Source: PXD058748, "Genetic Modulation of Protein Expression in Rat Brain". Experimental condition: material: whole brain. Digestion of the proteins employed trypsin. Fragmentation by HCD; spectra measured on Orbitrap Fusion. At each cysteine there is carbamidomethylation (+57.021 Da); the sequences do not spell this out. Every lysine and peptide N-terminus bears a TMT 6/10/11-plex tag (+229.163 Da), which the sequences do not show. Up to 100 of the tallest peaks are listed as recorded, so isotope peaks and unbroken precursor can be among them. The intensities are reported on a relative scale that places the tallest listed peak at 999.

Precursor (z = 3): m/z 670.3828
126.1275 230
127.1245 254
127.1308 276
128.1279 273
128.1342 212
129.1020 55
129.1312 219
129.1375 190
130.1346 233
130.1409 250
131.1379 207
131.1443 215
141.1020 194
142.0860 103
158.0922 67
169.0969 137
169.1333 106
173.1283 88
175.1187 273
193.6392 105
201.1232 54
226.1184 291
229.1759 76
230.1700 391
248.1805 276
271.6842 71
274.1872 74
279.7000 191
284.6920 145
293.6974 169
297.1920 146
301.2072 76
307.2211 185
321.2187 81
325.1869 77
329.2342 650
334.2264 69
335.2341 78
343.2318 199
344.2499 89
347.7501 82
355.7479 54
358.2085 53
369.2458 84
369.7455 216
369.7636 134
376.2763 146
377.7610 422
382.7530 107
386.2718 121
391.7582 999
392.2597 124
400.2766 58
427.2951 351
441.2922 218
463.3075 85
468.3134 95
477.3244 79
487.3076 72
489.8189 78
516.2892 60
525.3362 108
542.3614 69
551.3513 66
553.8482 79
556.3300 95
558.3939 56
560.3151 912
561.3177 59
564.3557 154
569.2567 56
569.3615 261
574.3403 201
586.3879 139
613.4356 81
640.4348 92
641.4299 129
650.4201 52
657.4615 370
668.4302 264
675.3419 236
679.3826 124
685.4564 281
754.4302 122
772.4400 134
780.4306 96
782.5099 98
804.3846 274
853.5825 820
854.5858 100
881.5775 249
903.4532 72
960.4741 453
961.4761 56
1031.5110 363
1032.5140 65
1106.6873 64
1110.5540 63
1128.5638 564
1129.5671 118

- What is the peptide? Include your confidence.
  1. RVTVPVPAGVEDGQTVR (0.99)

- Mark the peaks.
  126.13: tag reporter | 127.12: tag reporter | 127.13: tag reporter | 128.13: tag reporter | 128.13: tag reporter | 129.13: tag reporter | 129.14: tag reporter | 130.13: tag reporter | 130.14: tag reporter | 131.14: tag reporter | 131.14: tag reporter | 141.10: internal-PA-CO | 158.09: y1-NH3+ | 169.10: internal-PA | 173.13: internal-VT-CO | 175.12: y1+ | 193.64: b1++ | 201.12: internal-VT | 226.12: internal-PAG | 230.17: tag ion | 274.19: y2+ | 284.69: b3-H2O++ | 293.70: b3++ | 325.19: internal-VPAG | 334.23: b4-H2O++ | 343.23: b4++ | 358.21: y3-NH3+ | 382.75: b5-H2O++ | 386.27: b1+ | 391.76: b5++ | 392.26: b5++ M+1 | 441.29: b6++ | 468.31: b2-NH3+ | 489.82: b7++ | 525.34: b8++ | 553.85: b9++ | 558.39: a3+ | 560.32: y5+ | 561.32: y5+ M+1 | 569.26: internal-PAGVED | 569.36: b3-NH3+ | 586.39: b3+ | 657.46: a4+ | 668.43: b4-NH3+ | 675.34: y6+ | 685.46: b4+ | 782.51: b5+ | 804.38: y7+ | 853.58: a6+ | 854.59: a6+ M+1 | 881.58: b6+ | 903.45: y8+ | 960.47: y9+ | 961.48: y9+ M+1 | 1031.51: y10+ | 1032.51: y10+ M+1 | 1106.69: b9+ | 1110.55: y11-H2O+ | 1128.56: y11+ | 1129.57: y11+ M+1

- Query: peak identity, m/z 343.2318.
  The m/z 343.2318 peak is b4++, meaning the first 4 residues (RVTV), charge 2+.